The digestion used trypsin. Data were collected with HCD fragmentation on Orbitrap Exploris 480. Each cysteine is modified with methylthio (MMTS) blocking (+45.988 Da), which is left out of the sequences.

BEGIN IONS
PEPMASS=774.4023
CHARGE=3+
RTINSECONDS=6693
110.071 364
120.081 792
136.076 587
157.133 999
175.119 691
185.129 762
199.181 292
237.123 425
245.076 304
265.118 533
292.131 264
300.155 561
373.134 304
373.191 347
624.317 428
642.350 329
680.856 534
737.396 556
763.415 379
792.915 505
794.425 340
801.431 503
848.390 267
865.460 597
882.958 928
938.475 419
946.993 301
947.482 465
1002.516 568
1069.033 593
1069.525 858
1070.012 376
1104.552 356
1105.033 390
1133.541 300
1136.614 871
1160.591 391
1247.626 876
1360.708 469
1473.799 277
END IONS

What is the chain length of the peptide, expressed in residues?
Peptide length = 20 residues.

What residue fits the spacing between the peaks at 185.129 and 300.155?
The gap amounts to 115.026; the matching residue is aspartate (D) at residue mass 115.027.

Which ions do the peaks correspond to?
{"y1": 175.119, "y6": 794.425, "y7": 865.460, "y8": 1002.516, "y10": 1160.591, "y11": 1247.626, "y11++": 624.317, "y12": 1360.708, "y12++": 680.856, "y13": 1473.799, "y13++": 737.396, "y14++": 801.431, "y15++": 882.958, "y16++": 946.993, "y18++": 1069.033, "y19++": 1104.552, "b2": 185.129, "b3": 300.155, "b7": 848.390, "y14-NH3++": 792.915, "y16-NH3++": 938.475, "a2": 157.133, "int DE": 245.076, "int QY": 292.131, "int DEQ": 373.134, "immonium H": 110.071, "immonium F": 120.081, "immonium Y": 136.076}

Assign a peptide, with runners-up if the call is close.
{"LADEQYQLLSSAHAVEMFLR": "probable"}

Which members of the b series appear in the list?
b2, b3 and b7.

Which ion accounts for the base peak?
m/z 157.133 corresponds to a2, i.e. the first 2 residues (LA), charge 1+, minus CO.

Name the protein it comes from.
Spectrin alpha chain, erythrocytic 1 (Spta1, D4A678), residues 1169 to 1188.

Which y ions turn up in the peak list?
y1, y6, y7, y8, y10, y11, y12, y13, y14, y15, y16, y18 and y19.